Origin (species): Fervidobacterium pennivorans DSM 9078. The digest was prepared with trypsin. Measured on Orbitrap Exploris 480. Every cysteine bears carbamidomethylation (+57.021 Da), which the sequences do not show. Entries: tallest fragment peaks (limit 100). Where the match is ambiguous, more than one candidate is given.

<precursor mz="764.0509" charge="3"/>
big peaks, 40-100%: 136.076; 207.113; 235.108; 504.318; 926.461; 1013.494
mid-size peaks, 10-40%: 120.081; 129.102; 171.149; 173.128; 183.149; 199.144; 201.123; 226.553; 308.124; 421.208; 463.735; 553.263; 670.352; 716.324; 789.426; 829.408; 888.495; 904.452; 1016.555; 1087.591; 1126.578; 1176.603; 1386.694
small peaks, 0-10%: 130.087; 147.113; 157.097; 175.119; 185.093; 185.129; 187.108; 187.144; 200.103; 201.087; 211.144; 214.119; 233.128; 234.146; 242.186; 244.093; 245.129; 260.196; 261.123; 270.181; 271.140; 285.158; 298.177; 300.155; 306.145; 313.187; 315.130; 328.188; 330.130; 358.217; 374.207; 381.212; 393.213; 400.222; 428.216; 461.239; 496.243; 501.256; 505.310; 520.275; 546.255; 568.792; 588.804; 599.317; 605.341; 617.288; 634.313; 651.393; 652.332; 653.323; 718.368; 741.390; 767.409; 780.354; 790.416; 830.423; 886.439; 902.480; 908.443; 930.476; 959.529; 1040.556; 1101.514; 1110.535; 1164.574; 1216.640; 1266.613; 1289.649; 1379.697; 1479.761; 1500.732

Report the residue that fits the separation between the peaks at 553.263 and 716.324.
Measured gap 163.061 versus residue mass 163.063: a match to tyrosine (Y).

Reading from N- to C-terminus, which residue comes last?
K = lysine.

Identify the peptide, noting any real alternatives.
YAAGADLKNPYLSPIYGDFSK (secure, 99%)

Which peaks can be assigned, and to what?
[(120.081, "imm. F"), (129.102, "y1-H2O"), (130.087, "y1-NH3"), (136.076, "imm. Y"), (147.113, "y1"), (157.097, "int. SP-CO"), (173.128, "int. LS-CO"), (183.149, "int. PI-CO"), (185.093, "int. SP"), (200.103, "int. AAG"), (201.123, "int. LS"), (207.113, "a2"), (211.144, "int. PI"), (233.128, "int. PY-CO"), (234.146, "y2"), (235.108, "b2"), (242.186, "int. LK"), (244.093, "int. GAD"), (261.123, "int. PY"), (271.140, "int. AAGA"), (298.177, "int. LSP"), (300.155, "int. ADL"), (306.145, "b3"), (315.130, "int. AGAD"), (374.207, "int. PYL"), (381.212, "y3"), (461.239, "int. PYLS"), (463.735, "y8++"), (496.243, "y4"), (501.256, "b10++"), (546.255, "int. PIYGD"), (553.263, "y5"), (716.324, "y6"), (790.416, "b8"), (829.408, "y7"), (886.439, "b9-H2O"), (904.452, "b9"), (908.443, "y8-H2O"), (926.461, "y8"), (1013.494, "y9"), (1126.578, "y10"), (1164.574, "b11"), (1289.649, "y11"), (1386.694, "y12"), (1500.732, "y13")]